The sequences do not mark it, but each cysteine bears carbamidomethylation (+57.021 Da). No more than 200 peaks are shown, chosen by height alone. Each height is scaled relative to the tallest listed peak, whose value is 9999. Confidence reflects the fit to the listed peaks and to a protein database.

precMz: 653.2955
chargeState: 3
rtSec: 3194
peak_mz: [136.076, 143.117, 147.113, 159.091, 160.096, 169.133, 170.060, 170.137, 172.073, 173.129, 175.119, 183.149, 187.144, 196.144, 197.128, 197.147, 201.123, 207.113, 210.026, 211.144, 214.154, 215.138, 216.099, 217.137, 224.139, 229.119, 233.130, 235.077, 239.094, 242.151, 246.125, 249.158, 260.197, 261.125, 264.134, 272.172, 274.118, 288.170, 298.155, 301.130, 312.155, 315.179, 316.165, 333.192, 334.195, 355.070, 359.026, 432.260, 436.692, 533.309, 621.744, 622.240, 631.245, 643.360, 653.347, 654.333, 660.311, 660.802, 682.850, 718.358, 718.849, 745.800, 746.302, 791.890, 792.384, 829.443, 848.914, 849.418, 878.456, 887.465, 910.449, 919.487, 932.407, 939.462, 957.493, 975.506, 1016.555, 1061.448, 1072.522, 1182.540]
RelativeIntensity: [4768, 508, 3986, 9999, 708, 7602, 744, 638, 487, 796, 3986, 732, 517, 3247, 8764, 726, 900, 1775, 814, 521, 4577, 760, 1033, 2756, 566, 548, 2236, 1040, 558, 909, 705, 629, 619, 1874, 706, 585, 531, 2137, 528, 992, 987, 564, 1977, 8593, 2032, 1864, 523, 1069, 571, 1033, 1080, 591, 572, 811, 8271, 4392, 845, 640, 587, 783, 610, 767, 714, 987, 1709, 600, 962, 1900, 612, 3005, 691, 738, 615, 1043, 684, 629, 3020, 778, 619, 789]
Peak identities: 136.076 Imm-Y; 147.113 y1; 159.091 Imm-W; 160.096 Imm-W isotope; 214.154 a2; 224.139 b2-H2O; 242.151 b2; 312.155 b3-NH3; 315.179 y2-H2O; 316.165 y2-NH3; 333.192 y2; 334.195 y2 isotope; 432.260 y3; 436.692 b7-H2O++; 533.309 y4; 631.245 b11-NH3++; 660.311 y11++; 939.462 y8; 1182.540 y10
Top hit: QISM(+15.99)YHNEDGSFTVWK
Reliability: 0.99
Precursor mass error: -1.5 ppm | Matched intensity: 34% | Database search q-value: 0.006 | Observed mass: 1956.865 Da | Stretches of unproven order: Q1-I2, S3-Y5, N7-E8, D9-F12

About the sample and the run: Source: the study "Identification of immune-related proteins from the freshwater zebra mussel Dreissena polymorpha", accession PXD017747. Organism: Dreissena polymorpha. The proteins underwent trypsin digestion. For these measurements the instrument was Q Exactive HF.